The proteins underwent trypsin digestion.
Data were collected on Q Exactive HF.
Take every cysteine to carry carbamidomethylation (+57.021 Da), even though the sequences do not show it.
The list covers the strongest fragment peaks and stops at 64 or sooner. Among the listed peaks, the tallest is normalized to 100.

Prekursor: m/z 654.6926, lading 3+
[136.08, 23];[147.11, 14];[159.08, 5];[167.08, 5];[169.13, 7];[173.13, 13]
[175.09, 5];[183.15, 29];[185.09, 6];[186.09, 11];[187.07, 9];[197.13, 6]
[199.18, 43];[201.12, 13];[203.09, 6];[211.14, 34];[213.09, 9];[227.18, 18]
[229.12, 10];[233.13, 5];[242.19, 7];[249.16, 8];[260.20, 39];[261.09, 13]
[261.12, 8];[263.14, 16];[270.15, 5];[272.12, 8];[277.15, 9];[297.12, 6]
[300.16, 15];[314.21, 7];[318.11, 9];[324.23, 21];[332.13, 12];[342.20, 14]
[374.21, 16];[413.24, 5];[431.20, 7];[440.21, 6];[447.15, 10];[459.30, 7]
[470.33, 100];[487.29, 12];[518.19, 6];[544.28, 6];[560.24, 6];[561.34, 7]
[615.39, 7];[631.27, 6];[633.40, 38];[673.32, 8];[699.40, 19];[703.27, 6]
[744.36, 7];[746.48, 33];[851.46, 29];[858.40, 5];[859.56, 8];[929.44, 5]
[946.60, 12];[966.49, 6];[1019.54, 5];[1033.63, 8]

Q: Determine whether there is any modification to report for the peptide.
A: Nope.

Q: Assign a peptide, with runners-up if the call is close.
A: ILDAMEANASSILYPILK
Posterior probability: 99%

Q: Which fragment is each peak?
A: 147.11 is y1, 260.20 is y2, 470.33 is y4, 633.40 is y5, 746.48 is y6, 859.56 is y7, 946.60 is y8, 1033.63 is y9, 227.18 is b2, 342.20 is b3, 413.24 is b4, 544.28 is b5, 673.32 is b6, 744.36 is b7, 858.40 is b8, 929.44 is b9, 242.19 is y2-18, 199.18 is a2, 314.21 is a3, 159.08 is internal AS, 173.13 is internal SI-28, 175.09 is internal AM-28, 183.15 is internal PI-28, 186.09 is internal AN, 187.07 is internal DA, 201.12 is internal SI, 203.09 is internal AM, 211.14 is internal PI, 229.12 is internal LD, 233.13 is internal YP-28, 249.16 is internal LY-28, 261.09 is internal ME, 261.12 is internal YP, 277.15 is internal LY, 300.16 is internal LDA, 318.11 is internal DAM, 324.23 is internal PIL, 332.13 is internal AME, 374.21 is internal LYP, 431.20 is internal LDAM, 447.15 is internal DAME, 487.29 is internal ILYP, 136.08 is immonium Y

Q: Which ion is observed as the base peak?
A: m/z 470.33 is due to y4, that is, the last 4 residues (PILK), charge 1+.

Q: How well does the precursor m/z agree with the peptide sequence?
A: Calculation gives m/z 654.6921, hence an error of +0.8 ppm.

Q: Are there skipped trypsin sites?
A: None present.